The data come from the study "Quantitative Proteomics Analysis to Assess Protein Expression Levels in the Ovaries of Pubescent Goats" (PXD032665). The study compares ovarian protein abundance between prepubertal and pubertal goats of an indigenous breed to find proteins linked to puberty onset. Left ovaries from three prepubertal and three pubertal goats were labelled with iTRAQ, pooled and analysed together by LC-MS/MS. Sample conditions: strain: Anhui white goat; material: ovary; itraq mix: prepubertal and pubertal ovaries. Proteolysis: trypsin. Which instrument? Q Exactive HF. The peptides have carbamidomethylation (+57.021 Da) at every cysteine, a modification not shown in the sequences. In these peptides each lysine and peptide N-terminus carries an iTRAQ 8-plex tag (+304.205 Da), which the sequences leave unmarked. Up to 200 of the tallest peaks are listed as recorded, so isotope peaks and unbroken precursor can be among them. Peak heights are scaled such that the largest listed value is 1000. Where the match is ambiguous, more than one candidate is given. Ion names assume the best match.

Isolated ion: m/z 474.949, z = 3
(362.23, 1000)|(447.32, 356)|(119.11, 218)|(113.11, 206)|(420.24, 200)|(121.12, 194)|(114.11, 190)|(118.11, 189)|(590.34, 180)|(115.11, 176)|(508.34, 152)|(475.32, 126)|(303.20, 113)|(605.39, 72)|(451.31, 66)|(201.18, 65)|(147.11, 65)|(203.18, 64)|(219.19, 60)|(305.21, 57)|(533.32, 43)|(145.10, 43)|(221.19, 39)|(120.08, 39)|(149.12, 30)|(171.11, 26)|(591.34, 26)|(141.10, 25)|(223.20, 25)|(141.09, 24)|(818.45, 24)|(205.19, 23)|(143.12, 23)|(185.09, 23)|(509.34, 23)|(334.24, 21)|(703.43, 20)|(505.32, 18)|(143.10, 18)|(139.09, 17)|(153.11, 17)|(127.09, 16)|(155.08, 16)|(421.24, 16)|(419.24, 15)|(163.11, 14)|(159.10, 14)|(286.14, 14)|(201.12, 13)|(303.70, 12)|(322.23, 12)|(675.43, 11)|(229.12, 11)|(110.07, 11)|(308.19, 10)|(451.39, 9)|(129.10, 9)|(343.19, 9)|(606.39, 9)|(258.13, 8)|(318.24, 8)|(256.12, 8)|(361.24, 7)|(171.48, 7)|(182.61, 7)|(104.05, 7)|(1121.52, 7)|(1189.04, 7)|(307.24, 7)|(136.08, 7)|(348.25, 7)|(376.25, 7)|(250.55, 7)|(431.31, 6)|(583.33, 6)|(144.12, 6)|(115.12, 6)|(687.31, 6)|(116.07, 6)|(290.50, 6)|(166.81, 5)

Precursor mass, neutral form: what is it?
A neutral mass of 1421.825 Da follows from (m/z − 1.00728) × 3.

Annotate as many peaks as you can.
y1 = 451.31, y2 = 508.34, y3 = 605.39, y3++ = 303.20, b1 = 420.24, b2 = 533.32, b3 = 590.34, b4 = 703.43, b5 = 818.45, a2 = 505.32, internal-GLD = 286.14, whole tag = 305.21, tag reporter = 113.11, tag reporter = 114.11, tag reporter = 115.11, tag reporter = 115.12, tag reporter = 118.11, tag reporter = 119.11, tag reporter = 121.12, y3++ M+1 = 303.70, b1 M+1 = 421.24, y2 M+1 = 509.34, b3 M+1 = 591.34, y3 M+1 = 606.39

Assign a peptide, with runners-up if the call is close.
DLGLDPGK
ID confidence: confident, 99%

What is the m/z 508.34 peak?
The m/z 508.34 peak is y2, meaning the last 2 residues (GK), charge 1+.

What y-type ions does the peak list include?
y1, y2 and y3.

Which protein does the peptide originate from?
DNA mismatch repair protein (A0A8C2NZB0), residues 502 to 509 (shared; other genes: 5).